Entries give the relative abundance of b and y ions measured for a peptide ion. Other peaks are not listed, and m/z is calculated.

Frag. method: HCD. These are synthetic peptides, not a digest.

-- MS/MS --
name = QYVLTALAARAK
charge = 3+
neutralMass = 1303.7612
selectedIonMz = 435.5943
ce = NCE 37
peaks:
147.113 ; intensité 3 y1 / 218.150 ; intensité 3 y2 / 223.148 ; intensité 1 y4²⁺ / 258.666 ; intensité 4 y5²⁺ / 292.129 ; intensité 6 b2 / 315.208 ; intensité 8 y6²⁺
350.727 ; intensité 4 y7²⁺ / 374.251 ; intensité 4 y3 / 391.198 ; intensité 7 b3 / 401.251 ; intensité 4 y8²⁺ / 445.288 ; intensité 32 y4 / 457.793 ; intensité 1 y9²⁺
504.282 ; intensité 1 b4 / 516.325 ; intensité 100 y5 / 605.329 ; intensité 1 b5 / 629.409 ; intensité 46 y6 / 676.366 ; intensité 1 b6 / 700.446 ; intensité 30 y7
801.494 ; intensité 20 y8 / 914.578 ; intensité 4 y9

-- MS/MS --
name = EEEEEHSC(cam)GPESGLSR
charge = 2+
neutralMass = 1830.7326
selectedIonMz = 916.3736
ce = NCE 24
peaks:
262.151 ; intensité 17 y2 / 519.289 ; intensité 47 y5 / 593.767 ; intensité 51 y11²⁺ / 658.288 ; intensité 27 y12²⁺ / 722.810 ; intensité 35 y13²⁺ / 783.279 ; intensité 47 b6
787.331 ; intensité 65 y14²⁺ / 802.405 ; intensité 49 y8 / 962.436 ; intensité 17 y9 / 1049.468 ; intensité 100 y10 / 1186.527 ; intensité 48 y11 / 1570.596 ; intensité 19 b14

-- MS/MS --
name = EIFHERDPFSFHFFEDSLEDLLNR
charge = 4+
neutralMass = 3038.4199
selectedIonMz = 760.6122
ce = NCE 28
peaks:
175.119 ; intensité 10 y1 / 243.134 ; intensité 13 b2 / 258.169 ; intensité 3 y4²⁺ / 289.162 ; intensité 27 y2 / 380.203 ; intensité 2 y6²⁺ / 402.246 ; intensité 52 y3
436.745 ; intensité 2 y7²⁺ / 464.220 ; intensité 15 b7²⁺ / 514.909 ; intensité 6 b12³⁺ / 515.330 ; intensité 42 y4 / 527.261 ; intensité 3 b4 / 563.932 ; intensité 7 b13³⁺
586.280 ; intensité 2 b9²⁺ / 612.955 ; intensité 6 b14³⁺ / 629.796 ; intensité 2 b10²⁺ / 630.357 ; intensité 88 y5 / 655.969 ; intensité 9 b15³⁺ / 656.304 ; intensité 14 b5
694.311 ; intensité 27 b16³⁺ / 703.330 ; intensité 5 b11²⁺ / 723.322 ; intensité 20 b17³⁺ / 749.365 ; intensité 5 y12²⁺ / 759.400 ; intensité 100 y6 / 771.860 ; intensité 24 b12²⁺
795.382 ; intensité 1 y19³⁺ / 804.031 ; intensité 3 b19³⁺ / 812.405 ; intensité 2 b6 / 817.894 ; intensité 2 y13²⁺ / 838.396 ; intensité 4 y20³⁺ / 842.373 ; intensité 7 b20³⁺
845.394 ; intensité 11 b13²⁺ / 872.484 ; intensité 16 y7 / 884.082 ; intensité 4 y21³⁺ / 918.928 ; intensité 6 b14²⁺ / 927.432 ; intensité 15 b7 / 933.105 ; intensité 10 y22³⁺
959.516 ; intensité 15 y8 / 983.450 ; intensité 8 b15²⁺ / 1008.479 ; intensité 1 y16²⁺ / 1040.963 ; intensité 16 b16²⁺ / 1057.005 ; intensité 5 y17²⁺ / 1074.543 ; intensité 16 y9
1084.479 ; intensité 27 b17²⁺ / 1141.021 ; intensité 6 b18²⁺ / 1171.553 ; intensité 1 b9 / 1203.585 ; intensité 9 y10 / 1205.542 ; intensité 5 b19²⁺ / 1263.056 ; intensité 9 b20²⁺
1350.654 ; intensité 6 y11 / 1405.654 ; intensité 4 b11 / 1497.722 ; intensité 2 y12

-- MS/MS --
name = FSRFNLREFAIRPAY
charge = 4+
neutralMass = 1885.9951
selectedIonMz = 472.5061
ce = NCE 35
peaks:
182.081 ; intensité 19 y1 / 235.108 ; intensité 2 b2 / 253.118 ; intensité 2 y2 / 310.182 ; intensité 1 y5²⁺ / 350.171 ; intensité 6 y3 / 350.854 ; intensité 2 b8³⁺
391.209 ; intensité 3 b3 / 461.251 ; intensité 3 b11³⁺ / 461.256 ; intensité 3 b7²⁺ / 506.272 ; intensité 16 y4 / 513.284 ; intensité 19 b12³⁺ / 525.778 ; intensité 15 b8²⁺
538.277 ; intensité 1 b4 / 545.635 ; intensité 13 b13³⁺ / 551.639 ; intensité 7 y13³⁺ / 561.806 ; intensité 3 y9²⁺ / 569.314 ; intensité 25 b14³⁺ / 580.650 ; intensité 100 y14³⁺
599.312 ; intensité 11 b9²⁺ / 618.348 ; intensité 5 y10²⁺ / 619.356 ; intensité 15 y5 / 634.830 ; intensité 12 b10²⁺ / 652.320 ; intensité 1 b5 / 675.370 ; intensité 3 y11²⁺
690.393 ; intensité 4 y6 / 691.372 ; intensité 3 b11²⁺ / 748.904 ; intensité 5 y12²⁺ / 817.949 ; intensité 2 b13²⁺ / 837.462 ; intensité 2 y7 / 966.504 ; intensité 1 y8

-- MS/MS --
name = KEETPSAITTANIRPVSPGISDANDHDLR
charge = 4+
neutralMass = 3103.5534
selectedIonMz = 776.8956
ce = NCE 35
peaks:
175.119 ; intensité 20 y1 / 258.145 ; intensité 8 b2 / 270.648 ; intensité 7 y4²⁺ / 288.203 ; intensité 100 y2 / 328.162 ; intensité 3 y5²⁺ / 385.183 ; intensité 3 y6²⁺
387.187 ; intensité 7 b3 / 403.230 ; intensité 9 y3 / 420.702 ; intensité 11 y7²⁺ / 478.215 ; intensité 3 y8²⁺ / 479.248 ; intensité 3 b9²⁺ / 488.235 ; intensité 14 b4
521.731 ; intensité 6 y9²⁺ / 540.289 ; intensité 53 y4 / 655.310 ; intensité 17 y12²⁺ / 655.316 ; intensité 17 y5 / 672.320 ; intensité 4 b6 / 743.357 ; intensité 21 b7
756.904 ; intensité 2 b14²⁺ / 769.359 ; intensité 17 y6 / 840.396 ; intensité 31 y7 / 854.965 ; intensité 2 b16²⁺ / 856.441 ; intensité 10 b8 / 874.937 ; intensité 3 y16²⁺
898.481 ; intensité 5 b17²⁺ / 931.479 ; intensité 2 y17²⁺ / 955.423 ; intensité 14 y8 / 957.489 ; intensité 4 b9 / 975.518 ; intensité 10 b19²⁺ / 988.501 ; intensité 4 y18²⁺
1024.019 ; intensité 7 y19²⁺ / 1032.060 ; intensité 2 b20²⁺ / 1042.455 ; intensité 30 y9 / 1074.543 ; intensité 10 y20²⁺ / 1125.067 ; intensité 21 y21²⁺ / 1155.539 ; intensité 3 y10
1181.609 ; intensité 8 y22²⁺ / 1212.560 ; intensité 4 y11 / 1217.128 ; intensité 3 y23²⁺ / 1243.616 ; intensité 2 b12 / 1260.644 ; intensité 10 y24²⁺ / 1309.170 ; intensité 4 y25²⁺
1396.645 ; intensité 2 y13 / 1592.766 ; intensité 4 y15

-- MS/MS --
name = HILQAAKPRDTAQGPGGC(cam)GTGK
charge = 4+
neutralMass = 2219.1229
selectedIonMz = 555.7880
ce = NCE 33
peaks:
147.113 ; intensité 5 y1 / 204.134 ; intensité 10 y2 / 246.650 ; intensité 6 b4²⁺ / 251.150 ; intensité 44 b2 / 261.621 ; intensité 1 y5²⁺ / 282.169 ; intensité 5 b5²⁺
305.182 ; intensité 5 y3 / 317.687 ; intensité 2 b6²⁺ / 362.203 ; intensité 12 y4 / 364.234 ; intensité 12 b3 / 367.169 ; intensité 100 y8²⁺ / 377.552 ; intensité 4 b10³⁺
395.679 ; intensité 35 y9²⁺ / 411.235 ; intensité 2 b11³⁺ / 434.914 ; intensité 6 b12³⁺ / 459.709 ; intensité 2 y10²⁺ / 477.600 ; intensité 20 b13³⁺ / 492.293 ; intensité 13 b4
496.607 ; intensité 21 b14³⁺ / 522.234 ; intensité 9 y5 / 528.958 ; intensité 2 b15³⁺ / 547.966 ; intensité 3 b16³⁺ / 563.330 ; intensité 23 b5 / 565.825 ; intensité 2 b10²⁺
566.973 ; intensité 1 b17³⁺ / 579.255 ; intensité 20 y6 / 616.349 ; intensité 7 b11²⁺ / 619.639 ; intensité 2 y19³⁺ / 634.367 ; intensité 22 b6 / 636.277 ; intensité 71 y7
651.867 ; intensité 35 b12²⁺ / 657.334 ; intensité 10 y20³⁺ / 695.029 ; intensité 4 y21³⁺ / 715.897 ; intensité 25 b13²⁺ / 729.841 ; intensité 34 y15²⁺ / 733.330 ; intensité 51 y8
744.408 ; intensité 47 b14²⁺ / 762.462 ; intensité 2 b7 / 790.351 ; intensité 45 y9 / 793.889 ; intensité 6 y16²⁺ / 829.407 ; intensité 3 y17²⁺ / 849.955 ; intensité 2 b17²⁺
864.926 ; intensité 4 y18²⁺

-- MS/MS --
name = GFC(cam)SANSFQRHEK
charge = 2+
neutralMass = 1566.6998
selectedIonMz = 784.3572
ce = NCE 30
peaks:
205.097 ; intensité 21 b2 / 276.155 ; intensité 33 y2 / 365.128 ; intensité 45 b3 / 413.214 ; intensité 32 y3 / 602.297 ; intensité 44 y10²⁺ / 646.783 ; intensité 28 b11²⁺
682.312 ; intensité 92 y11²⁺ / 711.304 ; intensité 100 b12²⁺ / 724.272 ; intensité 14 b7 / 755.846 ; intensité 16 y12²⁺ / 844.442 ; intensité 24 y6 / 931.474 ; intensité 49 y7
1045.517 ; intensité 71 y8 / 1116.554 ; intensité 33 y9 / 1155.500 ; intensité 34 b10 / 1203.587 ; intensité 59 y10

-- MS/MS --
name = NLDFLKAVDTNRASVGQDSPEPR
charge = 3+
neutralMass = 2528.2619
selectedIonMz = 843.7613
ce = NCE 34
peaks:
175.119 ; intensité 100 y1 / 228.134 ; intensité 80 b2 / 272.172 ; intensité 95 y2 / 343.161 ; intensité 53 b3 / 401.214 ; intensité 4 y3 / 490.230 ; intensité 26 b4
498.267 ; intensité 23 y4 / 585.299 ; intensité 83 y5 / 603.314 ; intensité 6 b5 / 700.326 ; intensité 9 y6 / 757.371 ; intensité 98 y14²⁺ / 814.885 ; intensité 14 y15²⁺
864.419 ; intensité 34 y16²⁺ / 885.406 ; intensité 13 y8 / 899.938 ; intensité 76 y17²⁺ / 963.985 ; intensité 59 y18²⁺ / 1016.508 ; intensité 5 b19²⁺ / 1020.527 ; intensité 25 y19²⁺
1071.506 ; intensité 7 y10 / 1094.061 ; intensité 18 y20²⁺ / 1142.544 ; intensité 12 y11 / 1151.575 ; intensité 22 y21²⁺

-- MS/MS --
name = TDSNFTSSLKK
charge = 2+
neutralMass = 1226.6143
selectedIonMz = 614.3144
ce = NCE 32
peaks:
147.113 ; intensité 27 y1 / 217.082 ; intensité 100 b2 / 275.208 ; intensité 25 y2 / 304.114 ; intensité 15 b3 / 388.292 ; intensité 7 y3 / 405.740 ; intensité 4 y7²⁺
418.157 ; intensité 11 b4 / 462.761 ; intensité 7 y8²⁺ / 475.324 ; intensité 13 y4 / 506.277 ; intensité 46 y9²⁺ / 562.356 ; intensité 35 y5 / 563.791 ; intensité 19 y10²⁺
565.225 ; intensité 10 b5 / 663.404 ; intensité 80 y6 / 666.273 ; intensité 1 b6 / 810.472 ; intensité 59 y7 / 840.337 ; intensité 1 b8 / 924.515 ; intensité 33 y8
953.421 ; intensité 1 b9 / 1011.547 ; intensité 68 y9 / 1081.516 ; intensité 1 b10 / 1126.574 ; intensité 12 y10

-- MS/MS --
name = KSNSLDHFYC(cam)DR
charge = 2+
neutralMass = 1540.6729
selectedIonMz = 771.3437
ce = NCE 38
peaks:
175.119 ; intensité 54 y1 / 450.177 ; intensité 10 y3 / 606.759 ; intensité 11 y9²⁺ / 613.240 ; intensité 32 y4 / 645.320 ; intensité 16 b6 / 663.780 ; intensité 11 y10²⁺
760.308 ; intensité 49 y5 / 897.367 ; intensité 100 y6 / 1012.394 ; intensité 29 y7 / 1125.478 ; intensité 13 y8

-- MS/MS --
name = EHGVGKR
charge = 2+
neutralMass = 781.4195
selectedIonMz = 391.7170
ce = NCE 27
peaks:
175.119 ; intensité 19 y1 / 267.109 ; intensité 29 b2 / 303.214 ; intensité 1 y2 / 324.130 ; intensité 5 b3 / 327.196 ; intensité 54 y6²⁺ / 360.235 ; intensité 24 y3
459.304 ; intensité 10 y4 / 516.325 ; intensité 100 y5 / 608.315 ; intensité 1 b6 / 653.384 ; intensité 1 y6

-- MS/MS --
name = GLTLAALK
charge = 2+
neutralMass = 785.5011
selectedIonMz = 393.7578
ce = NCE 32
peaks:
147.113 ; intensité 100 y1 / 171.113 ; intensité 52 b2 / 258.181 ; intensité 4 y5²⁺ / 260.197 ; intensité 77 y2 / 272.160 ; intensité 15 b3 / 331.234 ; intensité 47 y3
402.271 ; intensité 99 y4 / 515.355 ; intensité 38 y5 / 616.403 ; intensité 63 y6 / 729.487 ; intensité 2 y7

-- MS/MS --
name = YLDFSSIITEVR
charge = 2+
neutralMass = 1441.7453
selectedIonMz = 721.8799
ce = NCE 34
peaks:
175.119 ; intensité 11 y1 / 274.187 ; intensité 22 y2 / 277.155 ; intensité 25 b2 / 392.182 ; intensité 35 b3 / 403.230 ; intensité 4 y3 / 504.278 ; intensité 16 y4
526.293 ; intensité 1 y9²⁺ / 539.250 ; intensité 1 b4 / 617.362 ; intensité 31 y5 / 626.282 ; intensité 1 b5 / 730.446 ; intensité 17 y6 / 817.478 ; intensité 39 y7
904.510 ; intensité 64 y8 / 1051.578 ; intensité 45 y9 / 1166.605 ; intensité 100 y10 / 1279.689 ; intensité 9 y11

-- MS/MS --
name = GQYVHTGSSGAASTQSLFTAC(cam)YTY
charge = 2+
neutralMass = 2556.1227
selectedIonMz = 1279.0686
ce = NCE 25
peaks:
283.129 ; intensité 31 y2 / 446.192 ; intensité 26 y3 / 606.223 ; intensité 90 y4 / 677.260 ; intensité 34 y5 / 686.326 ; intensité 20 b6 / 743.347 ; intensité 13 b7
778.308 ; intensité 51 y6 / 830.379 ; intensité 28 b8 / 917.411 ; intensité 16 b9 / 925.376 ; intensité 60 y7 / 940.942 ; intensité 19 b19²⁺ / 976.461 ; intensité 31 b20²⁺
1038.460 ; intensité 28 y8 / 1045.470 ; intensité 61 b11 / 1056.476 ; intensité 31 b21²⁺ / 1116.507 ; intensité 81 b12 / 1138.008 ; intensité 32 b22²⁺ / 1188.532 ; intensité 33 b23²⁺
1203.539 ; intensité 46 b13 / 1253.551 ; intensité 16 y10 / 1304.587 ; intensité 20 b14 / 1354.598 ; intensité 27 y11 / 1432.645 ; intensité 62 b15 / 1441.630 ; intensité 15 y12
1519.677 ; intensité 37 b16 / 1632.761 ; intensité 87 b17 / 1779.830 ; intensité 100 b18 / 1880.877 ; intensité 41 b19 / 1951.914 ; intensité 51 b20